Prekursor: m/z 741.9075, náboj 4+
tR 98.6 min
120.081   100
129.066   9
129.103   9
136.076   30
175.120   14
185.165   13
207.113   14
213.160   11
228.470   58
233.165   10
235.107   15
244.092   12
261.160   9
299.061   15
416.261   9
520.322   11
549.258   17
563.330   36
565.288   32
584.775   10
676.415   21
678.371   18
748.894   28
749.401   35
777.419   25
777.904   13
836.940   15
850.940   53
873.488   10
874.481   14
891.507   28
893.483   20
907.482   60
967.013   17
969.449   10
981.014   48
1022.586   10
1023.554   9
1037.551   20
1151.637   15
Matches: {"NVAGGVREDRLTLDGFLFLNTLFIQR": "90%"}
Formula: C134H214N38O38; Precursor mass error: +0.9 ppm; Bonds covered: 9 of 25; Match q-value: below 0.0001; Organism: Homo sapiens; Measured neutral mass: 2963.601 Da
Peak annotations:
120.081,imm(F)
129.066,int(AG)
175.120,y1
233.165,int(FL-CO)
261.160,int(FL)
416.261,y3
563.330,y4
676.415,y5
748.894,b14++
749.401,b14++ 13C
850.940,b16++
873.488,y7-H2O
874.481,y7-NH3
891.507,y7
907.482,b17++
981.014,b18++
1037.551,b19++

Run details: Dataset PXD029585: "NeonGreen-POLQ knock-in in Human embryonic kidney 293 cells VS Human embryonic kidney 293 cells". Species sampled: Homo sapiens. Experimental condition: strain: HEK-293T; material: nuclear extract; extract: mNeonGreen-Trap immunoprecipitation. Protease: trypsin. Instrument: Orbitrap Exploris 480, HCD.